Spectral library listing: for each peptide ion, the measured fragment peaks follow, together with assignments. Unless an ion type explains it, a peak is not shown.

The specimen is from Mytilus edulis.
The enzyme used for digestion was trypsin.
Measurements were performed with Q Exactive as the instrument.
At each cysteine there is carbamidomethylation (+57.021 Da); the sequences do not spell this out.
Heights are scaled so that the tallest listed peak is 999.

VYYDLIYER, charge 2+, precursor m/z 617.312
<pre>
86.097[171] imm. L/I
136.075[999] imm. Y
175.118[150] y1
201.122[32] internal-DL-CO
229.117[29] internal-DL
235.143[504] a2
263.138[125] b2
279.097[62] internal-YD
287.133[25] y2-NH3
293.111[34] internal-YE
304.161[26] y2
342.202[28] internal-DLI
392.179[71] internal-YDL
442.158[68] internal-YYD
450.197[83] y3-NH3
467.223[107] y3
505.266[19] internal-YDLI
580.306[176] y4
693.390[342] y5
808.417[280] y6
971.480[592] y7
1134.544[120] y8
</pre>
Posterior probability: 99%

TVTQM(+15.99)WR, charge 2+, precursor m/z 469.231
<pre>
72.081[284] imm. V
74.060[118] a1
84.045[74] imm. Q-NH3
101.071[131] imm. Q
104.052[39] imm. M
173.128[999] a2
175.118[81] y1
183.111[11] b2-H2O
201.122[174] b2
212.102[14] internal-TQ-H2O
230.111[31] internal-TQ
344.171[28] y2-NH3
361.196[49] y2
444.235[55] y3-CH4SO
460.224[10] parent-H2O++
508.232[81] y3
572.295[91] y4-CH4SO
619.264[11] y4-NH3
636.289[61] y4
673.338[512] y5-CH4SO
737.332[266] y5
</pre>
Posterior probability: 99%

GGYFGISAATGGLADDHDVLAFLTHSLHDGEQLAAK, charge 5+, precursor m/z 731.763
<pre>
253.092[138] internal-DH
278.112[597] b3
289.185[265] y3
402.270[122] y4
454.206[347] a5
482.202[224] b5
530.327[133] y5
567.291[254] a6
595.282[145] b6
653.334[272] y12++
703.852[229] y13++
704.352[301] y13++ isotope
716.391[351] y7
760.393[230] y14++
811.393[195] y22+++
831.416[344] y8
833.927[202] y15++
834.428[299] y15++ isotope
835.069[248] y23+++
835.410[478] y23+++ isotope
869.446[265] y16++
891.776[118] y25+++
892.111[284] y25+++ isotope
910.789[667] y26+++
925.993[169] y17++
926.489[230] y17++ isotope
944.472[536] y27+++
951.456[135] y9-NH3
968.479[999] y9
1020.834[129] y30+++
1021.164[294] y30+++ isotope
1033.044[148] y19++
1033.539[249] y19++ isotope
1081.549[283] y10
1101.557[145] y20++
1102.050[217] y20++ isotope
1159.078[149] y21++
1168.593[522] y11
1216.608[170] y22++
1252.102[193] y23++
1305.636[238] y12
1365.672[134] y26++
1406.694[202] y13
</pre>
Posterior probability: 99%